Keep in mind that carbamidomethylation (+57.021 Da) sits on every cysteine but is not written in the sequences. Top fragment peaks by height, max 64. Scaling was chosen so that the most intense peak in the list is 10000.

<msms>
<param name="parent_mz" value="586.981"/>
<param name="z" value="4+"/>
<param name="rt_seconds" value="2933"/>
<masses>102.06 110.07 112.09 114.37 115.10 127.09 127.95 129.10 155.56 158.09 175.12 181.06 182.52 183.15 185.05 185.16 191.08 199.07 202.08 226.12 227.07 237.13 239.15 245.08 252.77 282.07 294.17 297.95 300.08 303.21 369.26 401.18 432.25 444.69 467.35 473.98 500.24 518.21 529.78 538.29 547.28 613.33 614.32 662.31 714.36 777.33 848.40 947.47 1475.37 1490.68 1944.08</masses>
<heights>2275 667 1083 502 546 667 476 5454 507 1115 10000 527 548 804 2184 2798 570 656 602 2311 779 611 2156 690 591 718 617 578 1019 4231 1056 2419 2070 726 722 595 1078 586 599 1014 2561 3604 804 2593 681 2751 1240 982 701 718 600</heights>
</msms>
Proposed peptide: LVREDENDAS[+79.9663]DDEDDDEKR (prob. 0.90)
Theoretical neutral mass: 2343.8976 Da
Matched intensity: 56%
Source protein: PAX3- and PAX7-binding protein 1 (PAXBP1, Q9Y5B6)
Precursor neutral mass: 2343.895 Da
Order not fixed by the main ion series: L1-R3, E4-D5, E6-E13
Matched peaks: 175.12 y1; 303.21 y2; 432.25 y3; 547.28 y4; 662.31 y5; 777.33 y6; 369.26 b3; 613.33 b5; 158.09 y1-NH3; 444.69 y7-H2O 2+; 185.16 a2; 227.07 internal ED-H2O; 245.08 internal ED; 401.18 internal RED; 500.24 internal VRED; 102.06 imm. E; 112.09 imm. R-NH3

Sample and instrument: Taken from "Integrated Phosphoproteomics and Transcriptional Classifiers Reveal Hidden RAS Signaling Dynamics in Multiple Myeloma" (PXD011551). The sample originates from Homo sapiens. Sample details: health: multiple myeloma; strain: MM.1S; extract: phosphopeptide enrichment (Fe3+-IMAC). Cleaved with trypsin. Spectra were recorded on Q Exactive Plus using HCD fragmentation.